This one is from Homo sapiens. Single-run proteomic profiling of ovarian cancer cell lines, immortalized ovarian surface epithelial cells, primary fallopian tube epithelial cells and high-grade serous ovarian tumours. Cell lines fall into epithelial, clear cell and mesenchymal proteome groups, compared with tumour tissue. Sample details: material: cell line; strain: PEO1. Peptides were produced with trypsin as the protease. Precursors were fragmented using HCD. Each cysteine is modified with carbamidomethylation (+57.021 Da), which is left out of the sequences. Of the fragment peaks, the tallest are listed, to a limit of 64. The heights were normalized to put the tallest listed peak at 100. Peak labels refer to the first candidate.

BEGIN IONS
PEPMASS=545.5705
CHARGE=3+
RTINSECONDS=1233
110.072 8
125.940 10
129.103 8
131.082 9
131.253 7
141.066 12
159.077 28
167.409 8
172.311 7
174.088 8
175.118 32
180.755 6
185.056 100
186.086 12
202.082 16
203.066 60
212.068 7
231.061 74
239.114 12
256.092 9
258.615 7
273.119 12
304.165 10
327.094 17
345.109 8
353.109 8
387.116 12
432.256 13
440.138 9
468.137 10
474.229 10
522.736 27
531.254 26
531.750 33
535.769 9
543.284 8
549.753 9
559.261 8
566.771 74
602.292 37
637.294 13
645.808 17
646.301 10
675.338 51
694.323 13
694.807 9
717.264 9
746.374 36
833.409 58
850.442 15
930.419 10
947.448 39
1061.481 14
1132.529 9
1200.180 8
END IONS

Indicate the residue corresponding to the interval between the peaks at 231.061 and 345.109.
The gap comes to 114.048. The residue that fits is asparagine (N), residue mass 114.043.

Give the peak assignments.
* 175.118 = y1 +R
* 304.165 = y2 +E
* 432.256 = y3 +K
* 675.338 = y5 +NE
* 746.374 = y6 +A
* 833.409 = y7 +S
* 947.448 = y8 +N
* 474.229 = y8++
* 1061.481 = y9 +N
* 531.254 = y9++
* 1132.529 = y10 +A
* 566.771 = y10++
* 602.292 = y11++ +A
* 645.808 = y12++ +S
* 231.061 = b2 +DD
* 345.109 = b3 +N
* 543.284 = y4-H2O
* 930.419 = y8-NH3
* 522.736 = y9-NH3++
* 637.294 = y12-NH3++
* 694.323 = y13-NH3++
* 327.094 = b3-H2O
* 203.066 = a2
* 131.082 = internal SA-CO
* 141.066 = internal SA-H2O
* 159.077 = internal SA
* 174.088 = internal NS-CO
* 186.086 = internal AN
* 202.082 = internal NS
* 273.119 = internal NSA

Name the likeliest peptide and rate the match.
DDNSAANNSANEKER
Estimated confidence: near certain

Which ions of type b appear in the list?
b2 and b3.

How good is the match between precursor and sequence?
From the calculated m/z, 545.5715, an error of -1.9 ppm follows.

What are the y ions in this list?
y1, y2, y3, y5, y6, y7, y8, y9, y10, y11 and y12.

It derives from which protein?
Eukaryotic translation initiation factor 4 gamma 2 (EIF4G2, P78344), residues 59 to 73.